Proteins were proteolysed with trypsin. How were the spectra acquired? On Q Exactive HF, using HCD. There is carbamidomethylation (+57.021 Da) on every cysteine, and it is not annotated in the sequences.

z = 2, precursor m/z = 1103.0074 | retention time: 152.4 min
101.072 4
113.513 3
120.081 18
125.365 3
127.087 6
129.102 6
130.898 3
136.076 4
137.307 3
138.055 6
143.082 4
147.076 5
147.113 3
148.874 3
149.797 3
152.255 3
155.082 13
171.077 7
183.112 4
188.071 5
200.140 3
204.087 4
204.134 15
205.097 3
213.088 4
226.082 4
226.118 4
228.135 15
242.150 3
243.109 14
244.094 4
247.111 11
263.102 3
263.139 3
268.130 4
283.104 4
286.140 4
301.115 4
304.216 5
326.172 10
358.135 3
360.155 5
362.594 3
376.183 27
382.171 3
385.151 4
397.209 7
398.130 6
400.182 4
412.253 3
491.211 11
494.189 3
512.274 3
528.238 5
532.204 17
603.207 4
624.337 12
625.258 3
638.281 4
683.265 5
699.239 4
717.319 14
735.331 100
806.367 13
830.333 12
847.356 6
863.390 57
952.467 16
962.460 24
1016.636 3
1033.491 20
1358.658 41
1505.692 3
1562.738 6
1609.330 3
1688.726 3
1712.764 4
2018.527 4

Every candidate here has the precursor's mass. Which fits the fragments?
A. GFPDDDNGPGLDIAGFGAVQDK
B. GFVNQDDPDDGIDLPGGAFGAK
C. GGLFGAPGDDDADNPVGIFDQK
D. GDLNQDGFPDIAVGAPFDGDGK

GDLNQDGFPDIAVGAPFDGDGK, option D. Match counts for b and y ions: 3 for A, 3 for B, 3 for C and 16 for D.

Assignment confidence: firm
Labelled peaks:
101.072: imm(Q)
120.081: imm(F)
129.102: y1-H2O
147.113: y1
200.140: internal LN-CO
204.134: y2
205.097: internal GF
213.088: internal PD
226.118: internal GAP
228.135: internal LN
243.109: internal NQ
244.094: internal QD
263.102: internal FD
268.130: b3-H2O
286.140: b3
301.115: internal QDG
326.172: internal PDI
358.135: internal NQD
360.155: internal FPD
376.183: y4
382.171: b4-H2O
397.209: internal PDIA
400.182: b4
491.211: y5
528.238: b5
532.204: internal PFDGD
625.258: b6-H2O
638.281: y6
683.265: b7-NH3
717.319: y7-H2O
735.331: y7
806.367: y8
830.333: b8-NH3
847.356: b8
863.390: y9
962.460: y10
1033.491: y11
1358.658: y14
1562.738: y16